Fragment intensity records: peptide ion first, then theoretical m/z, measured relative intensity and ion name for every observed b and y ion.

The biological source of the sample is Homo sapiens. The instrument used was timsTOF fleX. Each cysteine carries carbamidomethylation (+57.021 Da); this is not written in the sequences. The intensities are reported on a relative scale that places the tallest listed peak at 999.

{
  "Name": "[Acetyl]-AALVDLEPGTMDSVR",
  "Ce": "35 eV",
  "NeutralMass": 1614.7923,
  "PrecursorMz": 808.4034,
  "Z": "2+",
  "ions": [[361.219, 336, "y3"], [607.287, 178, "y5"], [754.398, 182, "b7"], [765.356, 194, "y7"], [862.409, 999, "y8"], [991.451, 383, "y9"], [1104.535, 95, "y10"], [1219.562, 340, "y11"], [1318.631, 138, "y12"]]
}

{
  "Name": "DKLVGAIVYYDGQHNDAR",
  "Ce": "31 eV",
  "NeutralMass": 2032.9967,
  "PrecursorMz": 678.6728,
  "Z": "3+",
  "ions": [[357.213, 986, "b3"], [456.282, 453, "b4"], [475.226, 866, "y4"], [584.340, 653, "b6"], [612.285, 693, "y5"], [619.327, 519, "b11^2+"], [619.763, 946, "y10^2+"], [669.297, 733, "y11^2+"], [725.839, 839, "y12^2+"], [761.358, 573, "y13^2+"], [780.396, 586, "b14^2+"], [789.868, 653, "y14^2+"], [797.365, 959, "y7"], [839.403, 999, "y15^2+"], [894.931, 679, "b16^2+"], [895.945, 426, "y16^2+"], [912.392, 533, "y8"], [1075.455, 773, "y9"], [1238.518, 546, "y10"], [1337.587, 573, "y11"]]
}

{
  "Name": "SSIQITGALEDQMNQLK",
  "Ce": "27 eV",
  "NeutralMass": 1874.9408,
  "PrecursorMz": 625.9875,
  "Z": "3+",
  "ions": [[260.197, 95, "y2"], [288.155, 799, "b3"], [416.214, 533, "b4"], [438.716, 970, "y7^2+"], [502.298, 761, "y4"], [503.237, 818, "y8^2+"], [529.298, 723, "b5"], [559.779, 457, "y9^2+"], [623.808, 361, "y11^2+"], [630.346, 285, "b6"], [633.339, 999, "y5"], [674.332, 638, "y12^2+"], [687.367, 638, "b7"], [730.874, 666, "y13^2+"], [758.404, 780, "b8"], [761.397, 304, "y6"], [794.904, 495, "y14^2+"], [871.488, 523, "b9"], [876.424, 685, "y7"], [1000.531, 314, "b10"], [1005.467, 514, "y8"], [1115.558, 181, "b11"], [1118.551, 209, "y9"], [1243.616, 228, "b12"], [1246.610, 323, "y11"], [1347.657, 86, "y12"]]
}

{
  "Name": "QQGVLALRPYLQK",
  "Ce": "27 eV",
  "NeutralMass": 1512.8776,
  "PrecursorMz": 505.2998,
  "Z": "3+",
  "ions": [[388.255, 662, "y3"], [402.740, 999, "y6^2+"], [459.282, 296, "y7^2+"], [494.801, 907, "y8^2+"], [526.298, 387, "b5"], [551.343, 897, "y9^2+"], [600.877, 683, "y10^2+"], [620.364, 560, "b11^2+"], [629.388, 846, "y11^2+"], [648.372, 428, "y5"], [684.393, 510, "b12^2+"], [693.417, 622, "y12^2+"], [804.473, 560, "y6"], [917.557, 510, "y7"], [988.594, 194, "y8"], [1101.678, 255, "y9"], [1367.779, 92, "b12"]]
}

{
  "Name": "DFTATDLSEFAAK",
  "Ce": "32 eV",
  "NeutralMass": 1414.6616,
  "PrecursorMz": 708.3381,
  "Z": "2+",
  "ions": [[263.103, 77, "b2"], [289.187, 133, "y3"], [364.150, 193, "b3"], [435.187, 164, "b4"], [436.255, 208, "y4"], [536.235, 307, "b5"], [565.298, 268, "y5"], [651.262, 157, "b6"], [652.330, 712, "y6"], [764.346, 232, "b7"], [765.414, 263, "y7"], [851.378, 106, "b8"], [880.441, 750, "y8"], [980.421, 82, "b9"], [981.489, 999, "y9"], [1052.526, 492, "y10"], [1127.489, 113, "b10"], [1153.573, 125, "y11"], [1198.526, 58, "b11"]]
}

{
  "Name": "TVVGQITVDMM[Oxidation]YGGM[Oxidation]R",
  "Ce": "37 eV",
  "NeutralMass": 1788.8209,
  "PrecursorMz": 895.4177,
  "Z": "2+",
  "ions": [[300.192, 346, "b3"], [379.176, 233, "y3"], [598.356, 999, "b6"], [599.261, 255, "y5"], [699.404, 180, "b7"], [746.296, 180, "y6"], [798.472, 481, "b8"], [877.336, 240, "y7"], [992.363, 240, "y8"], [1192.479, 436, "y10"]]
}

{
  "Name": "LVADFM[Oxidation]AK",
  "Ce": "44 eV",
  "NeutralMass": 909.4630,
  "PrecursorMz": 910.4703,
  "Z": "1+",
  "ions": [[399.224, 999, "b4"], [512.254, 659, "y4"], [546.292, 339, "b5"], [627.281, 547, "y5"], [693.328, 94, "b6"], [698.318, 782, "y6"], [764.365, 688, "b7"]]
}

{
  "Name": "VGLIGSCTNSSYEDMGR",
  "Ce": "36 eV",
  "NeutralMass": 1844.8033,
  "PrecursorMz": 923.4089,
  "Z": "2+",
  "ions": [[383.265, 999, "b4"], [440.287, 482, "b5"], [478.208, 587, "y4"], [527.319, 622, "b6"], [607.250, 815, "y5"], [687.349, 605, "b7"], [770.314, 438, "y6"], [902.440, 324, "b9"], [944.378, 368, "y8"], [1058.421, 657, "y9"], [1159.468, 552, "y10"], [1319.499, 307, "y11"], [1406.531, 307, "y12"], [1463.553, 193, "y13"], [1576.637, 333, "y14"]]
}

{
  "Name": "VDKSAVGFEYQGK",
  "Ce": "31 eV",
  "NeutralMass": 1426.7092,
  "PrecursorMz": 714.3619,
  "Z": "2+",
  "ions": [[332.193, 592, "y3"], [495.256, 715, "y4"], [624.299, 999, "y5"], [771.367, 814, "y6"], [828.389, 888, "y7"], [927.457, 629, "y8"], [998.494, 506, "y9"], [1085.526, 469, "y10"]]
}

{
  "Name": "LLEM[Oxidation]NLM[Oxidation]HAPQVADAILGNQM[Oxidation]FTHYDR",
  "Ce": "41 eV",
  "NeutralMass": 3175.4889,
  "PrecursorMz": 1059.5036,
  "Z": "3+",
  "ions": [[453.209, 529, "y3"], [503.253, 370, "b4"], [617.296, 470, "b5"], [642.775, 769, "y10^2+"], [691.316, 420, "y5"], [705.349, 639, "b12^2+"], [730.380, 669, "b6"], [755.859, 659, "y12^2+"], [791.378, 500, "y13^2+"], [798.381, 500, "b14^2+"], [833.900, 589, "b15^2+"], [838.384, 470, "y6"], [884.410, 470, "y15^2+"], [890.442, 370, "b16^2+"], [946.984, 200, "b17^2+"], [1085.512, 190, "b9"], [1096.546, 519, "b20^2+"], [1170.063, 999, "b21^2+"], [1227.521, 390, "y9"], [1284.543, 250, "y10"]]
}

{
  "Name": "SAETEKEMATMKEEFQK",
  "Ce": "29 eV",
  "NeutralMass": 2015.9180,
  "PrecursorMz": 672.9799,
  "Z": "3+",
  "ions": [[470.234, 638, "y7^2+"], [621.797, 891, "y10^2+"], [680.325, 530, "y5"], [686.318, 842, "y11^2+"], [775.347, 108, "b7"], [798.350, 626, "b14^2+"], [808.420, 470, "y6"], [865.410, 999, "y14^2+"], [871.884, 470, "b15^2+"], [929.932, 722, "y15^2+"], [935.914, 831, "b16^2+"]]
}

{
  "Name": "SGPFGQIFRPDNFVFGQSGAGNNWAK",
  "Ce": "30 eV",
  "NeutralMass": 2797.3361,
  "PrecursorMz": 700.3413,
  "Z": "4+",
  "ions": [[380.690, 767, "y7^2+"], [446.203, 372, "b5"], [452.717, 488, "y9^2+"], [495.761, 534, "b9^2+"], [518.272, 434, "y4"], [601.801, 294, "b11^2+"], [632.315, 364, "y5"], [658.823, 960, "b12^2+"], [687.346, 356, "b7"], [689.337, 999, "y6"], [732.357, 472, "b13^2+"], [760.374, 488, "y7"], [781.891, 635, "b14^2+"], [817.395, 465, "y8"], [834.414, 472, "b8"], [855.425, 403, "b15^2+"], [883.936, 333, "b16^2+"], [904.427, 612, "y9"], [947.965, 875, "b17^2+"], [990.516, 93, "b9"], [1032.486, 380, "y10"], [1089.507, 139, "y11"], [1202.595, 170, "b11"]]
}

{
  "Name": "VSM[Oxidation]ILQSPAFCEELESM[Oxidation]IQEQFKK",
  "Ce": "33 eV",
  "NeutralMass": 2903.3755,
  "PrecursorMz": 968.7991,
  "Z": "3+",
  "ions": [[334.143, 519, "b3"], [447.227, 85, "b4"], [560.311, 500, "b5"], [688.370, 481, "b6"], [775.402, 707, "b7"], [1065.498, 744, "y17^2+"], [1090.560, 443, "b10"], [1109.014, 698, "y18^2+"], [1173.043, 179, "y19^2+"], [1229.585, 999, "y20^2+"], [1286.127, 500, "y21^2+"]]
}